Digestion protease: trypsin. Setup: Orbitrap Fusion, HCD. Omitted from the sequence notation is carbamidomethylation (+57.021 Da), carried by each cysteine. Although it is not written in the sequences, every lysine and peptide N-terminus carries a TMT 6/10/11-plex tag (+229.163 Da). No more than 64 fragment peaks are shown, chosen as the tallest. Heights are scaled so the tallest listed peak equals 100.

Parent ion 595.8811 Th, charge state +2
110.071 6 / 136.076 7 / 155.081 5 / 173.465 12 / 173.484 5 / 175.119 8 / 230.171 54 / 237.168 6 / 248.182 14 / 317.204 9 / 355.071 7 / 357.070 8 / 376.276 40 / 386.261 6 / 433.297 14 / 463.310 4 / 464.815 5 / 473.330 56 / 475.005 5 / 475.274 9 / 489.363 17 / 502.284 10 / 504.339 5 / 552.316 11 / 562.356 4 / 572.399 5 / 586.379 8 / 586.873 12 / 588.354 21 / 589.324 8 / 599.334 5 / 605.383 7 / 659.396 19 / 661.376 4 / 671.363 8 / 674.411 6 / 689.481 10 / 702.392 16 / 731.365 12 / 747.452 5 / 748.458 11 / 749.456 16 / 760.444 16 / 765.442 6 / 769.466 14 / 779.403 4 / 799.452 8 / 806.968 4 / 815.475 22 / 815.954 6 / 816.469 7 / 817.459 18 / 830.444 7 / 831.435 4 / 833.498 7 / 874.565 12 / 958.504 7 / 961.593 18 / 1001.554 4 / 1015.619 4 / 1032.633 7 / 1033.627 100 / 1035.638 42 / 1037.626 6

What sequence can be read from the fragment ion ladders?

The precursor at m/z 595.8811 with charge 2+ has a neutral mass of 1189.748 Da.

Beginning at water plus a proton (19.018), read the y ions from the C-terminus:
y1 376.276: +357.258 = K(+229.16)
y2 489.363: +113.087 = L/I
y4 689.481: +200.118 = maybe L/I + S, or T + V; order not shown
y6 874.565: +185.084 = maybe A + N, or G + Q; order not shown
The whole peptide (MH+) lies 316.19 above the last y ion, matching S with the terminal +229.16

Starting from a proton (1.007), the b series reads from the N-terminus:
b1 317.204: +316.197 = S with the terminal +229.16
b3 502.284: +185.080 = maybe A + N, or G + Q; order not shown
b4 589.324: +87.040 = S
b5 702.392: +113.068 = L/I
b6 815.475: +113.083 = L/I
(MH+ - H2O) less the final b ion: 357.27 = K(+229.16)

These steps get as far as S<gap 185.080>SLLK, leaving the gaps open. Any L could be I.

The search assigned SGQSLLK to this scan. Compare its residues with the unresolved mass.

- GQ: calculated 185.080, observed 185.080
Peptide mass: 1189.744 Da (calculated).

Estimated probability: 95%
Peak identities: intact tag (230.171), b1 (317.204), y1 (376.276), y2 (489.363), b3 (502.284), prec-H2O 2+ (586.873), b4 (589.324), a5 (674.411), y4 (689.481), b5 (702.392), b6 (815.475), y6 (874.565)